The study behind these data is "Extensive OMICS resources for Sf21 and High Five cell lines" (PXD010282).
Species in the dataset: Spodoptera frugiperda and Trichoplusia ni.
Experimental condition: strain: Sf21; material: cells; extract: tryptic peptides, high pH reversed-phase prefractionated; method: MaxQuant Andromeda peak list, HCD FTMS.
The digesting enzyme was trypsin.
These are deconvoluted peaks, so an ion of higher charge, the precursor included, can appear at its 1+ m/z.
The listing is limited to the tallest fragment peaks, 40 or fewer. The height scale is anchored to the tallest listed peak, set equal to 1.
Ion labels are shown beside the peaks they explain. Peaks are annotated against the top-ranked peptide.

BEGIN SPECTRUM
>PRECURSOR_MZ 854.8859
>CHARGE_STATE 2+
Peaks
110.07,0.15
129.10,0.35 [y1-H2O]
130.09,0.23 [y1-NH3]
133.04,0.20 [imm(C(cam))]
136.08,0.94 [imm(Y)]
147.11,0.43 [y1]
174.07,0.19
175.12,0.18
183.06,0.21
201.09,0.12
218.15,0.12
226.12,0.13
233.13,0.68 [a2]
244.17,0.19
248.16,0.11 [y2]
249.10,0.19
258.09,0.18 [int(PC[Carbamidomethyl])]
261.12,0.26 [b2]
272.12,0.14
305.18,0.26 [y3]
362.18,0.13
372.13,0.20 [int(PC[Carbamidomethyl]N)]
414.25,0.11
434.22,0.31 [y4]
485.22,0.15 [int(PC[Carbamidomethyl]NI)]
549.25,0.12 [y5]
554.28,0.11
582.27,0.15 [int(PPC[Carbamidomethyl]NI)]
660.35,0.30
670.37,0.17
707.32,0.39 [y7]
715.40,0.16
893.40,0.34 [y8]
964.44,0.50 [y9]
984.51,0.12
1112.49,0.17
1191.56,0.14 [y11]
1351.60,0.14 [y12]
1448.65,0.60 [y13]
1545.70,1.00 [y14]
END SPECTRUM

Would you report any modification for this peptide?
Yes. Modification entry: carbamidomethylation on C4.

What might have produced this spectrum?
YPPC[Carbamidomethyl]NIAWSADEGTK (0.99)

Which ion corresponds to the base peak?
The peak at m/z 1545.70 is assigned to y14, which represents the last 14 residues (PPCNIAWSADEGTK), charge 1+.